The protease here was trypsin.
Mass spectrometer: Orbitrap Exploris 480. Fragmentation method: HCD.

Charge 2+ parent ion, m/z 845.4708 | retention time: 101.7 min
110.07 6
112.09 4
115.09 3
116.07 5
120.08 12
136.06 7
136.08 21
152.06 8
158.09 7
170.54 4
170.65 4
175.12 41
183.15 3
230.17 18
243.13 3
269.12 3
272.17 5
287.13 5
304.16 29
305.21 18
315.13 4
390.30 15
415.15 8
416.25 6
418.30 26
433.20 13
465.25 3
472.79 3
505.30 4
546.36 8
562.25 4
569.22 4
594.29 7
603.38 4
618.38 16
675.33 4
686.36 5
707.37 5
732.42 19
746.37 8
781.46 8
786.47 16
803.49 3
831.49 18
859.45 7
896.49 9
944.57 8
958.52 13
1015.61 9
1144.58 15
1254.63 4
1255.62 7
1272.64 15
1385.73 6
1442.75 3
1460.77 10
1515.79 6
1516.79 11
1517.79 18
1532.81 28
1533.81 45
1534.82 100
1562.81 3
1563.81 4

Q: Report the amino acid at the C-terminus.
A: R, arginine.

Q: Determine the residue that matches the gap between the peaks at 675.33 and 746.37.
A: Difference 71.04, in line with alanine (A) (residue mass 71.04).

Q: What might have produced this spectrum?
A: [TMTpro]-LQGEVLALEEER
Confidence in the match: 0.99

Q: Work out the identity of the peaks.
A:
imm(R-NH3)	112.09
y1-NH3+	158.09
y1+	175.12
y2-NH3+	287.13
y2+	304.16
whole tag	305.21
internal-QGE	315.13
a1+	390.30
b1+	418.30
y3+	433.20
b2+	546.36
y4+	562.25
b3+	603.38
y5+	675.33
b4+	732.42
y6+	746.37
a5+	803.49
b5+	831.49
y7+	859.45
b6+	944.57
y8+	958.52
b7+	1015.61
y10+	1144.58
y11-H2O+	1254.63
y11-NH3+	1255.62
y11+	1272.64

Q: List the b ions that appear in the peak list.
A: b1, b2, b3, b4, b5, b6 and b7.

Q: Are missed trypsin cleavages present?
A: There are none.

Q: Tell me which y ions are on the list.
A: y1, y2, y3, y4, y5, y6, y7, y8, y10 and y11.

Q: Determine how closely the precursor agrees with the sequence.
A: m/z calculated: 845.4708. Resulting error: +0.1 ppm.